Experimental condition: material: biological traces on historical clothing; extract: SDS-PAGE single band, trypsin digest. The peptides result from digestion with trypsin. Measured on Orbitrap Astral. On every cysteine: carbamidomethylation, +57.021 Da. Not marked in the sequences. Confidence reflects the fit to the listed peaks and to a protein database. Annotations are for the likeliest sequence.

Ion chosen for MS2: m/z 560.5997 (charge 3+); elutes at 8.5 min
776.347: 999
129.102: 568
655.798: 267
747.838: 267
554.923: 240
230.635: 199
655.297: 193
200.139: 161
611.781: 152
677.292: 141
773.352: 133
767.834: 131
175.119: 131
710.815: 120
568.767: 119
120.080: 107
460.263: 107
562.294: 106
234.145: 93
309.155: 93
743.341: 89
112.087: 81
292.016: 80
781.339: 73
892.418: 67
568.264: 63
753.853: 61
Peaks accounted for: 175.119 is y1; 460.263 is y3; 230.635 is y3++; 568.264 is y10++; 611.781 is y11++; 655.297 is y12++; 747.838 is y14++; 776.347 is y15++; 773.352 is b9; 743.341 is y6-NH3; 710.815 is y13-NH3++; 767.834 is y15-NH3++; 554.923 is parent-NH3+++; 112.087 is imm(R-NH3); 120.080 is imm(F); 655.798 is y12++ isotope
Candidate: KGGQSSGGNFANDRER
Probability: 99%
Formula: C66H106N26O26; Precursor error: +0.1 ppm; Share of listed intensity explained: 68%; Backbone bonds with an ion: 8 of 15; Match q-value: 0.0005; Neutral mass: 1678.777 Da